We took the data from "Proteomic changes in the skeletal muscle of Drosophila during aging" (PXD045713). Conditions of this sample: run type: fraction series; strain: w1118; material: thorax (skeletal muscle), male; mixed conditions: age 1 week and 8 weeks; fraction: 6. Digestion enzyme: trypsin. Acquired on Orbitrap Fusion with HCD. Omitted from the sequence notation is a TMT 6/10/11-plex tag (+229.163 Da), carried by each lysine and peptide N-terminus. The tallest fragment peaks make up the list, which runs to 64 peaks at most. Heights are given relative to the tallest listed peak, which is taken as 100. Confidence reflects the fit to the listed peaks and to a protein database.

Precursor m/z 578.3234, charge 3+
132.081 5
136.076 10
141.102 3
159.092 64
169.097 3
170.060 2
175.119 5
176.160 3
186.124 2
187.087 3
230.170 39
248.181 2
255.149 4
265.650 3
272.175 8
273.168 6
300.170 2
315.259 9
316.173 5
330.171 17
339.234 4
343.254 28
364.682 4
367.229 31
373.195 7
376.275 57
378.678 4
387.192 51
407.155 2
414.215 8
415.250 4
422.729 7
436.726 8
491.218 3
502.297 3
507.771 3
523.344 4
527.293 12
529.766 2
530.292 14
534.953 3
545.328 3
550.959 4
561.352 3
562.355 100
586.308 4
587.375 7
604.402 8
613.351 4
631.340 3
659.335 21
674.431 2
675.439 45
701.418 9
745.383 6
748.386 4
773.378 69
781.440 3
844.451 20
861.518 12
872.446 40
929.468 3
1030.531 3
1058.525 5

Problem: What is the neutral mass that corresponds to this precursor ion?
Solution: Applying (m/z − 1.00728) × 3 yields 1731.948 Da.

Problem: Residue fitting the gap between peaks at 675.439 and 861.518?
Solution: The separation is 186.079, consistent with tryptophan (W) at residue mass 186.079.

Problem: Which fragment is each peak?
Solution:
* 562.355 = y_2
* 773.378 = b_4
* 159.092 = imm. W
* 376.275 = y_1
* 387.192 = b_4²⁺
* 675.439 = y_3
* 872.446 = b_5
* 230.170 = cleaved tag
* 367.229 = b_1
* 659.335 = b_3
* 844.451 = a_5
* 330.171 = b_3²⁺
* 530.292 = b_2
* 861.518 = y_4
* 136.076 = imm. Y
* 436.726 = b_5²⁺
* 272.175 = internal-WL-CO
* 745.383 = a_4
* 273.168 = y_2-NH3²⁺
* 1058.525 = b_6
* 339.234 = a_1
* 378.678 = b_4-NH3²⁺
* 586.308 = b_7²⁺
* 502.297 = a_2
* 631.340 = a_3
* 265.650 = b_2²⁺
* 545.328 = y_2-NH3
* 1030.531 = a_6
* 529.766 = b_6²⁺
* 407.155 = internal-YEN
* 300.170 = internal-WL

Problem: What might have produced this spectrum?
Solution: {"HYENVWLWK": "very high"}

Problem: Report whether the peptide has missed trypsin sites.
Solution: Count: 0.

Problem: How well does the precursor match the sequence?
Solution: The theoretical m/z is 578.3240, which gives an error of -1.1 ppm.

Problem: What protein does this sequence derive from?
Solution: LD23292p (Mcr, Q9VLT3), residues 935 to 943.